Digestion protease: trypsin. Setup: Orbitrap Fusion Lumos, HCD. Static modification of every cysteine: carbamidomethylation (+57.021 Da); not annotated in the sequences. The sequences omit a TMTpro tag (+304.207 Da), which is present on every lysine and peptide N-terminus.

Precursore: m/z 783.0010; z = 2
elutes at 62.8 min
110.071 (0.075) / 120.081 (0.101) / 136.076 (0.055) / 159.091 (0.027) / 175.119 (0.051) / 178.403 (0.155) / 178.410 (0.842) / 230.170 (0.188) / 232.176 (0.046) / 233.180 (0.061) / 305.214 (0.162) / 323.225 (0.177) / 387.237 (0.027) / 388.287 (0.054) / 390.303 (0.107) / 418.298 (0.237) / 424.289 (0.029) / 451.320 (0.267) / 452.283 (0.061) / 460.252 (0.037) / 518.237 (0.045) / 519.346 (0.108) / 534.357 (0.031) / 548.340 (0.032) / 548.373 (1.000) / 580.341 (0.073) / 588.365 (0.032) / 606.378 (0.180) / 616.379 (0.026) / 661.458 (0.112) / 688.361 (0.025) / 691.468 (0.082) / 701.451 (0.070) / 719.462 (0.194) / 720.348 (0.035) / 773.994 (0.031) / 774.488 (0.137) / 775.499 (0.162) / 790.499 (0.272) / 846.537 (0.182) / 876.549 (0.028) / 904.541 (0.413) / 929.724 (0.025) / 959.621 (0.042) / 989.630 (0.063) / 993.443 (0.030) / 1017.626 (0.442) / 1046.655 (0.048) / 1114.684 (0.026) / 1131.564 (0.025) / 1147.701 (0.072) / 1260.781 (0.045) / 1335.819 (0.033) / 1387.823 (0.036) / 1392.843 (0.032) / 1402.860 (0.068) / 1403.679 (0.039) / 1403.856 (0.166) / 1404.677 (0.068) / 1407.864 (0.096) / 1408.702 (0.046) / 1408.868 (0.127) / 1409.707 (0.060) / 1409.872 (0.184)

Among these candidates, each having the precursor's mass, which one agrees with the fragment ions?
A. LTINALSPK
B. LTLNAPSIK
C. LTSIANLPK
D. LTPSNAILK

The peptide is LTSIANLPK (C). Matching b and y ions: 8 for A, 6 for B, 16 for C and 6 for D.

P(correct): 99%
Fragment ions: tag ion at 305.214 | a1 at 390.303 | b1 at 418.298 | y1 at 451.320 | b2 at 519.346 | y2 at 548.373 | b3-H2O at 588.365 | b3 at 606.378 | y3 at 661.458 | a4 at 691.468 | b4-H2O at 701.451 | b4 at 719.462 | precursor-H2O++ at 773.994 | precursor-NH3++ at 774.488 | y4 at 775.499 | b5 at 790.499 | y5 at 846.537 | a6 at 876.549 | b6 at 904.541 | y6 at 959.621 | a7 at 989.630 | b7 at 1017.626 | y7 at 1046.655 | b8 at 1114.684 | y8 at 1147.701